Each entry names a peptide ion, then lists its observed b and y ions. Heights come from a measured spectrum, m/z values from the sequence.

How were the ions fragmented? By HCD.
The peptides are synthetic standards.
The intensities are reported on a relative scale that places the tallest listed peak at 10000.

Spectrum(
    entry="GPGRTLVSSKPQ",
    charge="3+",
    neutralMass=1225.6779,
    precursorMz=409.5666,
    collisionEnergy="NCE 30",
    mz_values=[147.08, 155.08, 244.13, 291.67, 323.18, 341.21, 368.20, 372.22, 459.26, 469.25, 536.81, 546.29, 582.34, 645.36, 681.40],
    intensity_values=[700, 400, 10000, 1200, 200, 300, 1000, 900, 1500, 800, 3701, 6602, 4600, 1300, 500],
    assignment=["y1", "b2", "y2", "b6 2+", "y6 2+", "b7 2+", "b4", "y3", "y4", "b5", "y10 2+", "y5", "b6", "y6", "b7"]
)

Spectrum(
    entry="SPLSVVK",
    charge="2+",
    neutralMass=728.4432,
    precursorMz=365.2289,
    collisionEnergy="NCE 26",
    mz_values=[147.11, 185.09, 246.18, 298.18, 321.71, 345.25, 385.21, 432.28, 484.28, 545.37, 642.42],
    intensity_values=[1700, 1700, 1600, 600, 10000, 600, 200, 3999, 200, 5698, 1600],
    assignment=["y1", "b2", "y2", "b3", "y6 2+", "y3", "b4", "y4", "b5", "y5", "y6"]
)

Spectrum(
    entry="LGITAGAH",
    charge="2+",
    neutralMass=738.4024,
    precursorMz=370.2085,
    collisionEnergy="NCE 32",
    mz_values=[156.08, 171.11, 227.11, 284.14, 284.20, 355.17, 456.22, 569.30, 626.33],
    intensity_values=[10000, 1400, 2100, 3000, 100, 2800, 4600, 700, 2400],
    assignment=["y1", "b2", "y2", "y3", "b3", "y4", "y5", "y6", "y7"]
)

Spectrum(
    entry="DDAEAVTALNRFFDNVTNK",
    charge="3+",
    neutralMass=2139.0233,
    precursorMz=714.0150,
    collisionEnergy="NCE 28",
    mz_values=[147.11, 231.06, 261.16, 302.10, 362.20, 431.14, 502.18, 575.31, 601.25, 627.81, 684.36, 690.34, 702.29, 719.88, 770.40, 819.93, 837.41, 855.45, 919.97, 955.49, 984.48],
    intensity_values=[300, 3701, 700, 3101, 900, 1700, 1801, 1300, 600, 600, 1500, 400, 200, 2300, 8901, 6899, 200, 10000, 4700, 2400, 200],
    assignment=["y1", "b2", "y2", "b3", "y3", "b4", "b5", "y5", "b6", "y10 2+", "y11 2+", "y6", "b7", "y12 2+", "y13 2+", "y14 2+", "y7", "y15 2+", "y16 2+", "y17 2+", "y8"]
)

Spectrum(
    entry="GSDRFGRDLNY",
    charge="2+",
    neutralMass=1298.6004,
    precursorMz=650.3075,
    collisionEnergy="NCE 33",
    mz_values=[182.08, 296.12, 388.69, 416.19, 446.21, 502.75, 520.77, 559.77, 737.36, 884.43],
    intensity_values=[2500, 1666, 833, 1666, 10000, 833, 7500, 3333, 1666, 3333],
    assignment=["y1", "y2", "b7 2+", "b4", "b8 2+", "b9 2+", "y8 2+", "b10 2+", "y6", "y7"]
)

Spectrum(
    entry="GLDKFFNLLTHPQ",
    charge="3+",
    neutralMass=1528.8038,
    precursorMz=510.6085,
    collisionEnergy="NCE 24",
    mz_values=[147.08, 171.11, 244.13, 286.14, 298.16, 354.71, 381.19, 411.71, 414.23, 468.25, 482.24, 561.30, 595.32, 622.84, 643.85, 680.36, 708.40, 822.41, 935.50, 969.52, 1116.58],
    intensity_values=[500, 1801, 4900, 200, 900, 500, 700, 1400, 200, 800, 10000, 400, 8101, 600, 100, 7998, 2800, 5498, 2800, 200, 600],
    assignment=["y1", "b2", "y2", "b3", "y5 2+", "y6 2+", "y3", "b7 2+", "b4", "b8 2+", "y4", "b5", "y5", "y10 2+", "b11 2+", "y11 2+", "y6", "b7", "b8", "y8", "y9"]
)

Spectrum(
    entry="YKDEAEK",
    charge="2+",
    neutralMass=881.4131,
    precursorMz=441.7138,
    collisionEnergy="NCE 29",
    mz_values=[147.11, 276.16, 292.17, 347.19, 360.18, 407.19, 476.24, 536.24, 591.26, 607.27, 719.36],
    intensity_values=[3301, 900, 1000, 1300, 2400, 500, 1300, 300, 10000, 300, 4299],
    assignment=["y1", "y2", "b2", "y3", "y6 2+", "b3", "y4", "b4", "y5", "b5", "y6"]
)

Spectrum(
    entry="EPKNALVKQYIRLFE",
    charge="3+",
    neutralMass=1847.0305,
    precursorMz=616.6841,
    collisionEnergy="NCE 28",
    mz_values=[148.06, 295.13, 440.77, 484.76, 540.28, 548.81, 564.31, 598.35, 653.36, 654.89, 677.40, 690.41, 747.43, 752.43, 811.47, 840.46, 968.52, 1096.61],
    intensity_values=[1936, 1290, 645, 1613, 645, 7417, 1936, 1936, 323, 645, 3872, 968, 2258, 645, 1936, 8066, 10000, 1936],
    assignment=["y1", "y2", "b8 2+", "y7 2+", "b5", "y8 2+", "y4", "y9 2+", "b6", "y10 2+", "y5", "y11 2+", "y12 2+", "b7", "y13 2+", "y6", "y7", "y8"]
)

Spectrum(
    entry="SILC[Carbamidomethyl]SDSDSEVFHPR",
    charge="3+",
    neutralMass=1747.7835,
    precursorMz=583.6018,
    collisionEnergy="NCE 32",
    mz_values=[175.12, 201.12, 205.12, 272.17, 278.65, 314.21, 328.19, 392.71, 409.23, 436.22, 474.24, 493.74, 537.25, 556.30, 594.77, 638.28, 655.37, 718.30, 774.84, 784.41, 871.44, 986.47, 1073.50, 1188.53, 1275.56],
    intensity_values=[2400, 8501, 200, 10000, 400, 1300, 400, 200, 4399, 900, 200, 300, 1600, 5898, 1000, 3501, 3301, 3999, 1801, 1500, 2900, 1500, 1899, 1200, 2500],
    assignment=["y1", "b2", "y3 2+", "y2", "y4 2+", "b3", "y5 2+", "y6 2+", "y3", "y7 2+", "b4", "y8 2+", "y9 2+", "y4", "y10 2+", "y11 2+", "y5", "y12 2+", "y13 2+", "y6", "y7", "y8", "y9", "y10", "y11"]
)

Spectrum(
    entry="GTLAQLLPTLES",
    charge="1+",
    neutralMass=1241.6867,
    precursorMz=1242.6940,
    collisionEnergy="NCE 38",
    mz_values=[159.08, 235.09, 272.16, 343.20, 348.18, 471.26, 546.28, 584.34, 659.36, 697.42],
    intensity_values=[1600, 1000, 10000, 7002, 800, 3601, 1801, 2700, 400, 400],
    assignment=["b2", "y2", "b3", "b4", "y3", "b5", "y5", "b6", "y6", "b7"]
)

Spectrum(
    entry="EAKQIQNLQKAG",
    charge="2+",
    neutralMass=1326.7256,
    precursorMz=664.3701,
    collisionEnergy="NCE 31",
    mz_values=[147.08, 201.09, 275.17, 329.18, 403.23, 406.72, 457.24, 463.26, 516.31, 564.33, 570.32, 591.34, 599.85, 626.85, 630.36, 698.38, 758.42, 812.43, 871.50, 925.51, 999.56, 1053.57, 1127.65, 1181.66],
    intensity_values=[700, 400, 10000, 2100, 2400, 800, 3999, 500, 1300, 5200, 2900, 1100, 2700, 5098, 2800, 1500, 3401, 1600, 4600, 2000, 3899, 2900, 700, 100],
    assignment=["y2", "b2", "y3", "b3", "y4", "b7 2+", "b4", "b8 2+", "y5", "y10 2+", "b5", "b10 2+", "y11 2+", "b11 2+", "y6", "b6", "y7", "b7", "y8", "b8", "y9", "b9", "y10", "b10"]
)

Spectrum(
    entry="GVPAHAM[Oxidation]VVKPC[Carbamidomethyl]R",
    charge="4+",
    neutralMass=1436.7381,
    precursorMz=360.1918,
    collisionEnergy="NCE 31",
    mz_values=[157.10, 175.12, 216.60, 254.15, 280.65, 330.19, 335.15, 371.86, 379.72, 390.20, 395.54, 427.89, 432.20, 453.24, 462.25, 488.76, 503.78, 557.29, 560.30, 592.80, 659.37, 758.43, 905.47, 976.51],
    intensity_values=[2200, 2900, 1300, 400, 600, 400, 700, 1100, 700, 100, 1000, 600, 10000, 400, 300, 1500, 200, 1801, 3999, 900, 2300, 1000, 300, 500],
    assignment=["b2", "y1", "y3 2+", "b3", "y4 2+", "y5 2+", "y2", "y9 3+", "y6 2+", "b8 2+", "y10 3+", "y11 3+", "y3", "y7 2+", "b5", "y8 2+", "b10 2+", "y9 2+", "y4", "y10 2+", "y5", "y6", "y7", "y8"]
)

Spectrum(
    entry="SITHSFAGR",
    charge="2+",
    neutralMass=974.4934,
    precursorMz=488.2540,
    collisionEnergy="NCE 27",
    mz_values=[175.12, 201.12, 232.14, 302.17, 303.18, 337.67, 388.20, 439.23, 444.74, 450.25, 526.26, 537.28, 674.34, 775.38],
    intensity_values=[200, 2400, 200, 500, 500, 5098, 10000, 700, 500, 1500, 400, 6499, 3601, 5601],
    assignment=["y1", "b2", "y2", "b3", "y3", "y6 2+", "y7 2+", "b4", "y8 2+", "y4", "b5", "y5", "y6", "y7"]
)

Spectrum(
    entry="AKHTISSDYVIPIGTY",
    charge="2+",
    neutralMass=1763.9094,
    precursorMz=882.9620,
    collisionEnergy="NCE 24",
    mz_values=[182.08, 283.13, 340.15, 453.23, 550.29, 551.78, 608.32, 656.85, 663.37, 713.39, 741.90, 792.43, 840.42, 1003.48, 1102.55, 1215.64, 1425.77],
    intensity_values=[400, 300, 400, 100, 10000, 400, 800, 1100, 900, 600, 400, 900, 300, 300, 1300, 6602, 300],
    assignment=["y1", "y2", "y3", "y4", "y5", "b10 2+", "b11 2+", "b12 2+", "y6", "b13 2+", "b14 2+", "b15 2+", "b8", "b9", "b10", "b11", "b13"]
)